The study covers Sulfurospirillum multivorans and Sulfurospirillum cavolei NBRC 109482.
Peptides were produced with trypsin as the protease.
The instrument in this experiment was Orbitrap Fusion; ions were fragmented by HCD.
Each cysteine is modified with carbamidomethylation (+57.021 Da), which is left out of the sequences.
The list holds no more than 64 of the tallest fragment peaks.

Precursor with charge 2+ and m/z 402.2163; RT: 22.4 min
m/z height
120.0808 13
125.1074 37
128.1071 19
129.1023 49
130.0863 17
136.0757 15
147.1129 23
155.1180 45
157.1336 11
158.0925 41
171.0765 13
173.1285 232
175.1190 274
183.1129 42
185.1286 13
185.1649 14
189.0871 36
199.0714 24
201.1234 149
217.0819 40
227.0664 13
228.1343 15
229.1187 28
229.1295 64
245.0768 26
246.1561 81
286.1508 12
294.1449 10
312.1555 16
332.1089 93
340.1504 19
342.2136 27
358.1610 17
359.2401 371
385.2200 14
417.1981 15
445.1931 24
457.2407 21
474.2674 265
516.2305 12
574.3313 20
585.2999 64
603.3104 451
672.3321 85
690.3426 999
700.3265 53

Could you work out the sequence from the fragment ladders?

Precursor m/z 402.2163, charge 2+, neutral mass 802.418 Da.

y ions: C-terminus first, starting mass water plus a proton (19.018):
y1 175.1190: +156.1012 = R
y2 246.1561: +71.0371 = A
y3 359.2401: +113.0840 = L/I
y4 474.2674: +115.0273 = D
y5 603.3104: +129.0430 = E
y6 690.3426: +87.0322 = S
Interval from the last y ion to the full peptide (MH+): 113.08 = L/I

b series, N-terminal residue first, counted from a proton (1.007):
b2 201.1234: +200.1161 = perhaps L/I + S, or T + V (order unknown)
b4 445.1931: +244.0697 = perhaps D + E, or M(+15.99) + P (order unknown)
Difference between MH+ less water and the last b ion: 340.22 = residues left unassigned

With a calculated mass of 802.418 Da, LSEDLAR is the matched peptide. The masses do not tell L from I, so that choice is not read from the ladders.

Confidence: secure, 99%
Identified fragments: 157.1336 -> internal LA-CO, 158.0925 -> y1-NH3+, 173.1285 -> a2+, 175.1190 -> y1+, 183.1129 -> b2-H2O+, 185.1286 -> internal LA, 189.0871 -> internal SE-CO, 199.0714 -> internal SE-H2O, 201.1234 -> b2+, 217.0819 -> internal SE, 227.0664 -> internal ED-H2O, 229.1187 -> internal DL, 229.1295 -> y2-NH3+, 245.0768 -> internal ED, 246.1561 -> y2+, 312.1555 -> b3-H2O+, 332.1089 -> internal SED, 340.1504 -> internal EDL-H2O, 342.2136 -> y3-NH3+, 358.1610 -> internal EDL, 359.2401 -> y3+, 417.1981 -> a4+, 445.1931 -> b4+, 457.2407 -> y4-NH3+, 474.2674 -> y4+, 585.2999 -> y5-H2O+, 603.3104 -> y5+, 672.3321 -> y6-H2O+, 690.3426 -> y6+